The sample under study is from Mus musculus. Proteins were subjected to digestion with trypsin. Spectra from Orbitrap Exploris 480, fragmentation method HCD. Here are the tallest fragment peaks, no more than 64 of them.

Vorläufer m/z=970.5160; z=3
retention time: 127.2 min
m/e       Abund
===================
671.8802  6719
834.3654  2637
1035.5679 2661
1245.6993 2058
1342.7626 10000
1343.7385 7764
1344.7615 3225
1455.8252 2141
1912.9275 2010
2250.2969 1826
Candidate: MTFDPEIFFNVLLPPIIFHAGYSLK
Estimated confidence: 0.60
Other contenders: anything else (confidence 0.40)
Explained peaks:
1342.7626  y12
671.8802  y12^2+
1035.5679  y9
834.3654  b7
1455.8252  y13
1245.6993  y11